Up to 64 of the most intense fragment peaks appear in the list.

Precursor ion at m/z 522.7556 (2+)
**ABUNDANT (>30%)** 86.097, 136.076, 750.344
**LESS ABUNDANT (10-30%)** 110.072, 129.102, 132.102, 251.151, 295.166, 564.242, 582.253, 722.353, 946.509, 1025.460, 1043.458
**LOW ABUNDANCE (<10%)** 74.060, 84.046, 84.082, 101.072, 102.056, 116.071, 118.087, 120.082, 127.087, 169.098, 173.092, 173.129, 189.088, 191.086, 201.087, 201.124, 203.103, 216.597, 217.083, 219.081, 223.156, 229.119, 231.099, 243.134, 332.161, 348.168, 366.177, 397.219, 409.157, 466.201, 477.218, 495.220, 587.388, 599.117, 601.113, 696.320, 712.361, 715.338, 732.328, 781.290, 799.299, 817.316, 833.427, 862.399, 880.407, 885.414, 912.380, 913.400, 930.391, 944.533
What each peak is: 84.05 [Imm-E-H2O] | 86.10 [Imm-L/I] | 102.06 [Imm-E] | 110.07 [Imm-H] | 132.10 [y1] | 136.08 [Imm-Y] | 169.10 [internal PA] | 189.09 [internal ES-CO] | 201.12 [internal LD-CO] | 217.08 [internal ES] | 223.16 [a2] | 229.12 [internal LD] | 251.15 [b2] | 295.17 [y2] | 332.16 [internal PAY] | 348.17 [b3-H2O] | 366.18 [b3] | 495.22 [b4] | 564.24 [b5-H2O] | 582.25 [b5] | 722.35 [a7] | 732.33 [b7-H2O] | 750.34 [b7] | 885.41 [a8] | 913.40 [b8]
Putative peptide: HLDESPAYL (high)
Calculated mass: 1043.4924 Da
Mass error: +4.1 ppm
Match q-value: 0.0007
Organism: Homo sapiens
Measured neutral mass: 1043.497 Da
Stretches of unproven order: H1-L2, P6-A7

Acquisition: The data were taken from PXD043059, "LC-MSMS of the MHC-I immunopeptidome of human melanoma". The sample under study is from Homo sapiens. Sample conditions: extract: MHC class I immunoprecipitated peptides. The peptides were measured without protease digestion. Instrument: orbitrap.